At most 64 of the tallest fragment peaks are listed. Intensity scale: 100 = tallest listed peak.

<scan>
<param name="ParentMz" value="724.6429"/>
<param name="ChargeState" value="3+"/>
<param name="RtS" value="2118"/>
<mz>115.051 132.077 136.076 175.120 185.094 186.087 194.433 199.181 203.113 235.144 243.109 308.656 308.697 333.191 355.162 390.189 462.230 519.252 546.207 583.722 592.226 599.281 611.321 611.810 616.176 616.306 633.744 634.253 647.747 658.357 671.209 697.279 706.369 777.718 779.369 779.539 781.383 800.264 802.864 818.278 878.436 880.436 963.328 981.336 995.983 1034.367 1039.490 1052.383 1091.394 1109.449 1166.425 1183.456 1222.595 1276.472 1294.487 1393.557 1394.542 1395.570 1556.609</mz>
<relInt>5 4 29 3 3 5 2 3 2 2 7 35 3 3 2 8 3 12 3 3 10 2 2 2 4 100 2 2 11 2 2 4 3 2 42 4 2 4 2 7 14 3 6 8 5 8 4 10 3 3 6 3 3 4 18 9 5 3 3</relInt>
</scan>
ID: EN[Deamidated]EC[Carbamidomethyl]HFYAGGQVYPGEASR - good
Modified residues: deamidation on N2 and carbamidomethylation on C4; Formula: C93H130N26O33S; Source protein: Peroxiredoxin-4 (Prdx4, O08807); Protein's organism: Mus musculus; Measured neutral mass: 2170.907 Da; Stretches of unproven order: E1-H5, A17-S18
Assigned peaks:
115.051: int(GG)
136.076: immonium Y
175.120: y1
186.087: int(GQ)
243.109: int(GGQ)
308.656: y6^2
333.191: y3
355.162: int(PGEA)
390.189: y7^2
462.230: y4
519.252: y5
546.207: b9-H2O^2
583.722: b10^2
599.281: y6-NH3
616.306: y6
647.747: b11^2
671.209: b5
697.279: b12^2
779.369: y7
800.264: b6-H2O
818.278: b6
878.436: y8
963.328: b7-H2O
981.336: b7
1034.367: b8-H2O
1052.383: b8
1091.394: b9-H2O
1166.425: b10
1276.472: b11-H2O
1294.487: b11
1393.557: b12
1556.609: b13

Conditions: This one is from Mus musculus. Sample details: material: primary myoblasts; genotype: floxed control (Tnf flox); time: 2 days differentiation; extract: cytoplasmic protein fraction. The proteins underwent trypsin digestion. Tandem mass spectra were obtained on Orbitrap Exploris 480 by means of HCD fragmentation.